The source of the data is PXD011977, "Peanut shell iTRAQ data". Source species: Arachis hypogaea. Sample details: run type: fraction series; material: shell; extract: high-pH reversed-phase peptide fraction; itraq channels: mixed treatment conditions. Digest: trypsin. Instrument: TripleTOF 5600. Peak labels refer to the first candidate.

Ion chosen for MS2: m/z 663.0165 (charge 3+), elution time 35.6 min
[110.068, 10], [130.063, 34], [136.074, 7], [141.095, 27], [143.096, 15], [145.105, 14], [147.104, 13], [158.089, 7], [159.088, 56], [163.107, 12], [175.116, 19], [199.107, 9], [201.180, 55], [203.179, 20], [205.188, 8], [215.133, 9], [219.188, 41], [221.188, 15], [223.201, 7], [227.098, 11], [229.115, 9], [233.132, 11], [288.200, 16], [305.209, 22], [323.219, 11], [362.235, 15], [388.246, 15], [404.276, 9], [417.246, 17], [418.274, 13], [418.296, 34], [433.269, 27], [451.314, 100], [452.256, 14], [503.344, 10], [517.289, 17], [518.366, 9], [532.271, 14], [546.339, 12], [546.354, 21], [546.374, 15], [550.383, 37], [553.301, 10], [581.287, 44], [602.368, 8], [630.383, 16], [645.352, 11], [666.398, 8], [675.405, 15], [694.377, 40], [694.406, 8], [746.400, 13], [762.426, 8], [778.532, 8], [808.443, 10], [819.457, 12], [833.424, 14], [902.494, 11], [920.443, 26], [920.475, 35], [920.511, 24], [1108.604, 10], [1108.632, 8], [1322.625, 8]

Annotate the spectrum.
920.475	y8
418.296	b1
920.511	b6
305.209	intact tag
546.354	b2
175.116	y1
417.246	y3
288.200	y2
675.405	b3
833.424	y7
532.271	y4
746.400	y6
819.457	b5
645.352	y5
902.494	b6-H2O
518.366	a2
762.426	b4
158.089	y1-NH3

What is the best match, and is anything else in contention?
(+304.21)-LQESGTFSSTLDELR [very high]